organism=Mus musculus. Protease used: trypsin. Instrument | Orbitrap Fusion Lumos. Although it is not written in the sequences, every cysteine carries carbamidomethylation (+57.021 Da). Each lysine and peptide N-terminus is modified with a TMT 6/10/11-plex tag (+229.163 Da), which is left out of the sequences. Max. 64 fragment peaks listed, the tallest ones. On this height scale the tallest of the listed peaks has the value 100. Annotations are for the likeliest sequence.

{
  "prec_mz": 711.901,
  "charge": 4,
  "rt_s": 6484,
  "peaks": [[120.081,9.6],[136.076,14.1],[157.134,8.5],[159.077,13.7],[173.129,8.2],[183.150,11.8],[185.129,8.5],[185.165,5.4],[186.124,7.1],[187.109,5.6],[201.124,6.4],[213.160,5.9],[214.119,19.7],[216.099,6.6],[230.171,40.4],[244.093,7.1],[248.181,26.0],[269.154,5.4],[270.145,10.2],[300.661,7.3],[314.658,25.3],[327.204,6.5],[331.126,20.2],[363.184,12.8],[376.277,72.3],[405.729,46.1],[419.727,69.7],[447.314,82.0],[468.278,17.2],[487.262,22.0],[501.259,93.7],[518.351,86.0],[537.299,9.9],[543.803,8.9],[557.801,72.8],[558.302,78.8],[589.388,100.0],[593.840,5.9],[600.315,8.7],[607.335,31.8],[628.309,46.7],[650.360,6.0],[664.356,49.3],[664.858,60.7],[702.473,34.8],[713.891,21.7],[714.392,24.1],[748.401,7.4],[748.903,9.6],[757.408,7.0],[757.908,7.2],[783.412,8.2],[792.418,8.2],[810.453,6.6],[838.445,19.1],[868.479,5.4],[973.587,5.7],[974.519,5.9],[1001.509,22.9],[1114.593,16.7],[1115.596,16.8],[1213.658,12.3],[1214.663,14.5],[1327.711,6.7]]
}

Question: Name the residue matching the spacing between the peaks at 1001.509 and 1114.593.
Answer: A difference of 113.084 is observed; it matches leucine or isoleucine (L/I), residue mass 113.084.

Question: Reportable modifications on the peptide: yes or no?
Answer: No, none.

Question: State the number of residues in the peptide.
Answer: A total of 23 residues.

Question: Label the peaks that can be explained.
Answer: 376.277: y1; 447.314: y2; 518.351: y3; 589.388: y4; 702.473: y5; 973.587: y8; 468.278: b2; 628.309: b3; 314.658: b3²⁺; 363.184: b4²⁺; 838.445: b5; 419.727: b5²⁺; 1001.509: b6; 501.259: b6²⁺; 1114.593: b7; 557.801: b7²⁺; 1213.658: b8; 607.335: b8²⁺; 1327.711: b9; 664.356: b9²⁺; 713.891: b10²⁺; 757.408: b11²⁺; 748.401: b11-H2O²⁺; 600.315: a3; 810.453: a5; 157.134: int. IA-CO; 159.077: int. SA; 173.129: int. SI-CO; 185.129: int. IA; 185.165: int. LV-CO; 186.124: int. VN-CO; 187.109: int. VS; 201.124: int. SI; 213.160: int. LV; 214.119: int. VN; 216.099: int. SAG; 244.093: int. AGD; 327.204: int. LVN; 331.126: int. SAGD; 136.076: Y immonium; 230.171: intact tag; 558.302: b7²⁺+i; 664.858: b9²⁺+i; 714.392: b10²⁺+i; 748.903: b11-H2O²⁺+i; 757.908: b11²⁺+i; 1115.596: b7+i; 1214.663: b8+i

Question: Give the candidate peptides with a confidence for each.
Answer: THCPIYLVNVSSISAGDVIAAAK
Match confidence: very strong, 99%

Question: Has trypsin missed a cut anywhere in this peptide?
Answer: Count: 0.